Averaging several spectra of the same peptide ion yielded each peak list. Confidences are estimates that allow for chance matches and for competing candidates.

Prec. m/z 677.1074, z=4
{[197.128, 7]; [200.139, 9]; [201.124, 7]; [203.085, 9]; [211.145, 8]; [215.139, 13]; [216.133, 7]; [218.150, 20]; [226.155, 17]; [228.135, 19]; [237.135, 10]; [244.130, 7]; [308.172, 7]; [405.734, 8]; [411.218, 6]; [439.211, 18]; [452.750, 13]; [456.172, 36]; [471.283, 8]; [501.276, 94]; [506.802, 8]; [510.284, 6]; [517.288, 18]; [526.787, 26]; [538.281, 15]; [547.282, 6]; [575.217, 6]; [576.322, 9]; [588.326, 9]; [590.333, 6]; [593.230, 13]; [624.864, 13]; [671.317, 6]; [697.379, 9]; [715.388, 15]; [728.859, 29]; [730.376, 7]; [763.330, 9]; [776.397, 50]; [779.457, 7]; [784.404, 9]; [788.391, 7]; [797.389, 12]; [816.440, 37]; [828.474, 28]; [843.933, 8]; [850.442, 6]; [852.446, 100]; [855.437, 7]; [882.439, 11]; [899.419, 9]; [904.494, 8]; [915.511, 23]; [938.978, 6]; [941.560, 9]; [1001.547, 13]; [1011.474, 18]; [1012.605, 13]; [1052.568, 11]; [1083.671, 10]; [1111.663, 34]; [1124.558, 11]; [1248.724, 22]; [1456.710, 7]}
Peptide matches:
1. RGFGVPTLIAVHPEN[+0.9840]DPKGEGMAIAK (confidence 99%)
Chemical formula: C120H193N33O36S
Theoretical neutral mass: 2704.4007 Da
Share of listed intensity explained: 49%
Backbone bonds with an ion: 13 of 25
Species: Escherichia coli
Order not shown by the fragments: G2-V5, P6-T7, P13-D16, G19-E20, G21-I24, A25-K26
Fragment assignments: y2 +AK at 218.150, y6 at 590.333, y8 +GE at 776.397, y9 +K at 904.494, y9^2 at 452.750, y10 +P at 1001.547, y10^2 at 501.276, y21^3 at 730.376, y25^3 at 850.442, b5 at 517.288, b7 +PT at 715.388, b8 +L at 828.474, b9 +I at 941.560, b9^2 at 471.283, b10 +A at 1012.605, b10^2 at 506.802, b11 +V at 1111.663, b12 +H at 1248.724, b12^2 at 624.864, y2-H2O at 200.139, y2-NH3 at 201.124, b7-H2O at 697.379, b8-H2O^2 at 405.734, b16-H2O^2 at 843.933, a11 at 1083.671, int. VP at 197.128, int. MA at 203.085, int. TL at 215.139, int. PK at 226.155, int. VH at 237.135, int. AVH at 308.172

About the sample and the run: The sample was prepared from Escherichia coli. Fragmentation by HCD.